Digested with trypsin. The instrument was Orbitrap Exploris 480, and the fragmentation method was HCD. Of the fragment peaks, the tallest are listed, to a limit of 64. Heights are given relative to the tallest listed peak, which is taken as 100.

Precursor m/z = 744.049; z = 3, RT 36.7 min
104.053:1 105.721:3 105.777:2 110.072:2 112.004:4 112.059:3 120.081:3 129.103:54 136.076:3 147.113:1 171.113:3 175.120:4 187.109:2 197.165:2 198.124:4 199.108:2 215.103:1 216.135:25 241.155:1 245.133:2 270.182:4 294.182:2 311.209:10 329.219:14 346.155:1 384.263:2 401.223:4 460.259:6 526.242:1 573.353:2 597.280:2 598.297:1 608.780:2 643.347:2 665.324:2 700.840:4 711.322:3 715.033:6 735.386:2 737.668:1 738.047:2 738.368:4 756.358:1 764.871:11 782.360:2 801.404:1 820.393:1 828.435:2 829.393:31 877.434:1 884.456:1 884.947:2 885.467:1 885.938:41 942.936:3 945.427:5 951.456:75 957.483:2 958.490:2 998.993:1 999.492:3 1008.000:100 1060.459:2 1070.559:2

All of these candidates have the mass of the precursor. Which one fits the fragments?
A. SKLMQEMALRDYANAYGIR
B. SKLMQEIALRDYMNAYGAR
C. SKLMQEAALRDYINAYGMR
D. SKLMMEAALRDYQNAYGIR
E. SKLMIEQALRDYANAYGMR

Answer: E
Matched b and y ion counts: 7 for A, 14 for B, 10 for C, 7 for D and 20 for E.

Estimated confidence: 99%
Fragment assignments:
104.053	Imm-M
136.076	Imm-Y
175.120	y1
198.124	b2-H2O
199.108	b2-NH3
216.135	b2
245.133	internal LM
311.209	b3-H2O
329.219	b3
346.155	y3-NH3
460.259	b4
526.242	y4
573.353	b5
597.280	y5
608.780	y10++
643.347	b11++
665.324	y11++
700.840	y12++
711.322	y6
715.033	y18+++
738.047	p-H2O+++
738.368	p-NH3+++
756.358	y13-NH3++
764.871	y13++
782.360	y7
820.393	y14-H2O++
829.393	y14++
877.434	y15-NH3++
884.456	b8-NH3
885.467	b8-NH3 isotope
885.938	y15++
942.936	y16-NH3++
945.427	y8
951.456	y16++
998.993	y17-H2O++
999.492	y17-NH3++
1008.000	y17++
1060.459	y9